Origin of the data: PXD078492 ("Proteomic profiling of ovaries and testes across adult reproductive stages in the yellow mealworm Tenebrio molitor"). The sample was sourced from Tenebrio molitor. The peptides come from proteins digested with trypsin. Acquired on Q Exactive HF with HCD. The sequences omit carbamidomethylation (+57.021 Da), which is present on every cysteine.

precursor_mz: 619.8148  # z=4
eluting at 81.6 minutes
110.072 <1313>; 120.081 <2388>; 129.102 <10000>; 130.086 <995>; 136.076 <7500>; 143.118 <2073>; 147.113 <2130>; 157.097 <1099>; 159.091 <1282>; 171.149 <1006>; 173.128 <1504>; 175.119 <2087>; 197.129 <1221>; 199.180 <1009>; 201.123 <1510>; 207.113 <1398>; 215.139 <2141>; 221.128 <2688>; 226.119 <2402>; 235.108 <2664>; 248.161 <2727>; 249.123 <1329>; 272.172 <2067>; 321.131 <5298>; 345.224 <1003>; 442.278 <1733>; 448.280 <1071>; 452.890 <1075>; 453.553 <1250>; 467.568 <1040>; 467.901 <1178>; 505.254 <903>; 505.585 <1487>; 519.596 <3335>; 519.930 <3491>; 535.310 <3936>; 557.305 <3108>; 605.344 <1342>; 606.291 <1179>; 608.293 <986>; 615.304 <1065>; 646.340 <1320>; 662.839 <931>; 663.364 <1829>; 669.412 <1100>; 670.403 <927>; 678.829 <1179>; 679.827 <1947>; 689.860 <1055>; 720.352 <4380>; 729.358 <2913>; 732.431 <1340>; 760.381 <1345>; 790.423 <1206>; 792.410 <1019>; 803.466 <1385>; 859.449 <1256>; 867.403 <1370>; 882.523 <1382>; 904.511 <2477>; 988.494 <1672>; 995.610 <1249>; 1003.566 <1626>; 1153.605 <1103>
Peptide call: ELGYKPEFHQLDINEQSSITK, probability 90%
Molecular formula: C110H170N28O37; Theoretical neutral mass: 2475.2282 Da; Mass error: +0.8 ppm; Explained intensity: 39%; Protein match: carbonyl reductase (NADPH) (GEV33_006520, A0A8J6HKG1); Position in protein: 1447-1467; Protein's organism: Tenebrio molitor; Neutral mass: 2475.230 Da; Residues whose order the peaks leave open: E1-Q10, L11-D12, I13-N14, S18-I19
Matched peaks:
| m/z | ion |
|---|---|
| 147.113 | y1 |
| 248.161 | y2 |
| 448.280 | y4 |
| 535.310 | y5 |
| 663.364 | y6 |
| 792.410 | y7 |
| 615.304 | b10++ |
| 729.358 | b12++ |
| 129.102 | y1-H2O |
| 130.086 | y1-NH3 |
| 646.340 | y6-NH3 |
| 606.291 | b10-H2O++ |
| 662.839 | b11-H2O++ |
| 720.352 | b12-H2O++ |
| 215.139 | a2 |
| 110.072 | H immonium |
| 120.081 | F immonium |
| 136.076 | Y immonium |